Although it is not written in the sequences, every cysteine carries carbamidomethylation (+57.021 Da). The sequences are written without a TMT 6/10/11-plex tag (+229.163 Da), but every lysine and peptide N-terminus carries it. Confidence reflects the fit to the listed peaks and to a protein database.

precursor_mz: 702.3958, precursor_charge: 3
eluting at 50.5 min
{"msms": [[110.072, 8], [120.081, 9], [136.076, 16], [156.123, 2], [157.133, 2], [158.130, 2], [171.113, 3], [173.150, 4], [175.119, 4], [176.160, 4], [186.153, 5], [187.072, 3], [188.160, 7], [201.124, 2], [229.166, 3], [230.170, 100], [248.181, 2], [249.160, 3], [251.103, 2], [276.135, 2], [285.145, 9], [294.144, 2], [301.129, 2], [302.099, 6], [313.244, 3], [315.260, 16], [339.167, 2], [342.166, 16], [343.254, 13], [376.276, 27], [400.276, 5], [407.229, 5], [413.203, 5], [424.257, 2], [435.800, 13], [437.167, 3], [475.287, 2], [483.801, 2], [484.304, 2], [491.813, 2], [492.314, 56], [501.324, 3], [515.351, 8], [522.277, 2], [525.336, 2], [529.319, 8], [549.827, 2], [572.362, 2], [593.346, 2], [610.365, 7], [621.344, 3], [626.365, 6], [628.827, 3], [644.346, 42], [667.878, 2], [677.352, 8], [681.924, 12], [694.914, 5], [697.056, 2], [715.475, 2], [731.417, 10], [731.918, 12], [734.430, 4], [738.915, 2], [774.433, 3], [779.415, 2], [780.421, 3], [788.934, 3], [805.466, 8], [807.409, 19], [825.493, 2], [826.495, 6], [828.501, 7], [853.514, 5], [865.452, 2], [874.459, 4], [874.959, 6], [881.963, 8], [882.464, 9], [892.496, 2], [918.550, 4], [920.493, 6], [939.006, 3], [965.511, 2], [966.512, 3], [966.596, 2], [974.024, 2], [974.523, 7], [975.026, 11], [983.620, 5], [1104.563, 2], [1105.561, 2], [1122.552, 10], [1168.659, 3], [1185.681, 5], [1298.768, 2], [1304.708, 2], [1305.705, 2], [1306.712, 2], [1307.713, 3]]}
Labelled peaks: 136.076 Imm-Y | 187.072 int. GE | 201.124 int. IS | 230.170 whole tag | 302.099 int. GED | 315.260 a1 | 339.167 int. LD[-18.0106]Q | 343.254 b1 | 376.276 y1 | 400.276 b2 | 483.801 y6-NH3++ | 484.304 y6-NH3++ isotope | 492.314 y6++ | 501.324 a3 | 515.351 y2-NH3 | 529.319 b3 | 549.827 y7++ | 593.346 y8++ | 644.346 b4 | 731.417 y10++ | 731.918 y10++ isotope | 779.415 a5 | 780.421 y11-NH3++ | 788.934 y11++ | 807.409 b5 | 853.514 y5-NH3 | 865.452 b13++ | 881.963 y13++ | 882.464 y13++ isotope | 892.496 a6 | 920.493 b6 | 966.596 y6-NH3 | 983.620 y6 | 1122.552 b8 | 1168.659 y8-NH3 | 1185.681 y8 | 1298.768 y9
Possible identities:
1. IGEDYISDLD[-18.0106]QLRK (fairly high, 85%)
Modifications: dehydration on D10; Precursor error: +4.1 ppm; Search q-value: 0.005; Source protein: Glycogen phosphorylase, muscle form (Pygm, Q9WUB3); Position in protein: 508-521; Precursor neutral mass: 2104.166 Da; Stretches of unproven order: L9-R13

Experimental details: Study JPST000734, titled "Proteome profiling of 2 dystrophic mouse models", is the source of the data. Species sampled: Mus musculus. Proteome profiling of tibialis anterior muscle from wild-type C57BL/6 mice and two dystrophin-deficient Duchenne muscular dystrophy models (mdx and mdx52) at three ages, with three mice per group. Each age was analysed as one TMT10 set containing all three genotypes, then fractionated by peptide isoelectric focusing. Experimental condition: strain: C57BL/6 background; material: tibialis anterior muscle; health: mixed: healthy and Duchenne muscular dystrophy models; multiplexed genotypes: wild type, mdx, mdx52 (3 mice each); fraction: IEF fraction 49. The proteins were cleaved with trypsin. The peptide ions were fragmented by HCD; the mass spectrometer was Q Exactive.